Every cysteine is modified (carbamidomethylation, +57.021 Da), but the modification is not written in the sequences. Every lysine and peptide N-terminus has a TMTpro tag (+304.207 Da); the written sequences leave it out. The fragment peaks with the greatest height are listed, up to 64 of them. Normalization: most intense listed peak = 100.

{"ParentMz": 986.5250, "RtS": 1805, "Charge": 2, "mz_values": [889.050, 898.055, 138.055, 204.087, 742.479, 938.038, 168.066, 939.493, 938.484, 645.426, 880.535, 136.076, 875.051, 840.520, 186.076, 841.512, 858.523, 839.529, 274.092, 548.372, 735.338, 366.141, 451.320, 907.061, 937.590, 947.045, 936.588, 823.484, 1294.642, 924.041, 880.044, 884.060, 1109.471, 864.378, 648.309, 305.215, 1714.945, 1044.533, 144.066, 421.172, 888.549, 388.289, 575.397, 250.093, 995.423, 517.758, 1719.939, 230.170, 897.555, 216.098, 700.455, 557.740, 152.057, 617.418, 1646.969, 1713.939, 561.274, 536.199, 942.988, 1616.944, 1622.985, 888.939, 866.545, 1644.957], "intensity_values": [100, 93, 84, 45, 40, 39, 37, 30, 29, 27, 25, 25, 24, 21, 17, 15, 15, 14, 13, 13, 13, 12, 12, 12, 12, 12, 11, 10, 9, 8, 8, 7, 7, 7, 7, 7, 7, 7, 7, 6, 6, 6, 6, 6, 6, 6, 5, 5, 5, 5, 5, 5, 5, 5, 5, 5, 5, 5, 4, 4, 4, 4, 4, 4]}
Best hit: RRT[Phospho]AS[Phospho]PPPPPK
Match confidence: 99%
Alternative assignments: -
Chemical formula: C69[13C]14H142N20[15N]4O26P2; Monoisotopic mass: 1971.0353 Da; Precursor error: +0.1 ppm; Intensity explained: 20%; Bonds covered: 7 of 10; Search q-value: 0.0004; Organism: Homo sapiens; Order not fixed by the main ion series: R1-R2, T3-S5
Interpreted peaks: 305.22 cleaved tag, 451.32 y1+, 548.37 y2+, 617.42 b2+, 645.43 y3+, 700.46 b3-H3PO4+, 742.48 y4+, 839.53 y5+, 936.59 y6+, 937.59 y6+ iso1, 938.48 b5-H3PO4+, 939.49 b5-H3PO4+ iso1

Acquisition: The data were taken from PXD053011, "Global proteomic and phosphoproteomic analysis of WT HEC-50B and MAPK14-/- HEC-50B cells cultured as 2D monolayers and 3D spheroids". Species: Homo sapiens. Sample conditions: strain: HEC-50B; material: cells; time: 12 days culture; extract: phosphopeptides (Fe-NTA enrichment); mixed conditions: wild type and MAPK14 knockout, 2D monolayer and 3D spheroid; fraction: 2. The protease used was trypsin. Peptides were fragmented with HCD and the spectra were recorded on Orbitrap Exploris 480.